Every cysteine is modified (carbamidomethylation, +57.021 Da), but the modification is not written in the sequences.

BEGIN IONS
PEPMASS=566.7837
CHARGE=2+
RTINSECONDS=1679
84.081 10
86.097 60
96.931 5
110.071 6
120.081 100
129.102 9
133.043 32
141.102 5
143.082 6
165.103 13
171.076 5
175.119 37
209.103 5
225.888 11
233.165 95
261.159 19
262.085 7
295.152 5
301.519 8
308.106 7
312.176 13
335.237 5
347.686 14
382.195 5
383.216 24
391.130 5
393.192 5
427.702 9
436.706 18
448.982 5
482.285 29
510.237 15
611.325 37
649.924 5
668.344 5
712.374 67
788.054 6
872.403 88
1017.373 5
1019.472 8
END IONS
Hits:
1) LFCTEVAHR: 99%
Precursor error: +2.9 ppm
Source protein: Acyl-CoA dehydrogenase family protein (OGH68_12605, A0ABY6I8C4)
Protein's organism: Streptomyces peucetius
Observed mass: 1131.553 Da
Stretches of unproven order: none
Matched peaks: 86.097 = imm(L/I), 110.071 = imm(H), 120.081 = imm(F), 133.043 = imm(C(cam)), 175.119 = y1, 209.103 = int(AH), 233.165 = a2, 261.159 = b2, 262.085 = int(CT), 295.152 = y2-17, 308.106 = int(FC), 312.176 = y2, 347.686 = y6-18^2+, 383.216 = y3, 391.130 = int(CTE), 393.192 = a3, 427.702 = y7-18^2+, 436.706 = y7^2+, 482.285 = y4, 510.237 = y8^2+, 611.325 = y5, 712.374 = y6, 872.403 = y7, 1019.472 = y8

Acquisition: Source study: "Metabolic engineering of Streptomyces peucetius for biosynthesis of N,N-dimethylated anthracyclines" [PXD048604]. The sample derives from Streptomyces peucetius subsp. caesius. Cleavage enzyme: trypsin. The mass spectrometer used was Q Exactive HF, with HCD as the fragmentation method.